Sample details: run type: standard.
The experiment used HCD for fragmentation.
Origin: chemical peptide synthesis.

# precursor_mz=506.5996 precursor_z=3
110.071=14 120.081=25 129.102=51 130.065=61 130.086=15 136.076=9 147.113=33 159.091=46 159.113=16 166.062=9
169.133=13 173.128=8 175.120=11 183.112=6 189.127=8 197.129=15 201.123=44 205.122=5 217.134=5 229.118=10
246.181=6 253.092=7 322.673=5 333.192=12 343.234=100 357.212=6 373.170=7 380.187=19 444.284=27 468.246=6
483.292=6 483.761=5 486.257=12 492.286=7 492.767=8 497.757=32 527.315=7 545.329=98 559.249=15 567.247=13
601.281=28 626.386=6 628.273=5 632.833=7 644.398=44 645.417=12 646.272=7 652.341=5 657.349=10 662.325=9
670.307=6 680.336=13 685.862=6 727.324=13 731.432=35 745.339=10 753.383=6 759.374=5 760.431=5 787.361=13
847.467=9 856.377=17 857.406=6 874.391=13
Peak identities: {"129.102": "y1-H2O", "130.086": "y1-NH3", "147.113": "y1", "159.091": "W immonium", "169.133": "int. PV-CO", "197.129": "int. PV", "201.123": "a2", "229.118": "b2", "246.181": "y2", "343.234": "y3", "357.212": "b3", "373.170": "int. KED", "444.284": "y4", "468.246": "b4-H2O", "486.257": "b4", "527.315": "y5-H2O", "545.329": "y5", "559.249": "int. KEDW", "601.281": "b5", "626.386": "y6-H2O", "644.398": "y6", "731.432": "y7", "787.361": "b6", "856.377": "b7-H2O", "874.391": "b7"}
Top candidate: DLKEDWSVTTPVK [almost certain]
Chemical formula: C68H108N16O23
Theoretical neutral mass: 1516.7773 Da
Cleavages seen: 11 of 12
Order taken from the database: D1-L2